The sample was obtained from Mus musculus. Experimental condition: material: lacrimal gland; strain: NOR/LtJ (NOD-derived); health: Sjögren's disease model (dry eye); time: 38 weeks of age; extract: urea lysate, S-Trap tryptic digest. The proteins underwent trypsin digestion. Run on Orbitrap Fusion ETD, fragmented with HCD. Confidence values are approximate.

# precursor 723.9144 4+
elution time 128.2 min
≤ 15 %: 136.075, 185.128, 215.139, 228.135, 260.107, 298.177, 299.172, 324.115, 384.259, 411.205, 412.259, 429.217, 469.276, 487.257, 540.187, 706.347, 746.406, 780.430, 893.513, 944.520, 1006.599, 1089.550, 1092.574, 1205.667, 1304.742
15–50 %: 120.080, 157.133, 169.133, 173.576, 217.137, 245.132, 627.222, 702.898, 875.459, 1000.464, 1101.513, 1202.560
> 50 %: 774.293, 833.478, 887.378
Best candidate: ALGGIGPVDLLVNNAALVIMQPFLEVTK
P(correct): 0.90
Other possibilities: none
Molecular formula: C133H222N32O37S
Mass error: +3.1 ppm
Intensity explained: 31%
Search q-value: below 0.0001
Precursor neutral mass: 2891.628 Da
Residues the ladder does not order: A1-L2, P7-D9, V12-L17, M20-Q21, P22-K28
Peak labels: y7 833.478, imm. F 120.080, a2 157.133, y9 1092.574, b10 893.513, y10 1205.667, y8-NH3 944.520, b2 185.128, b9 780.430, PFLE internal 487.257, b11 1006.599, b4 299.172, LGG internal 228.135, a5 384.259, b6 469.276, b5 412.259, y11 1304.742
Probable co-eluting peptide: LMTTILFSSEC(mmts)R (2+), giving b2 245.132, y2 324.115, y5 627.222, y6 774.293, y7 887.378, y8 1000.464, y9 1101.513, y10 1202.560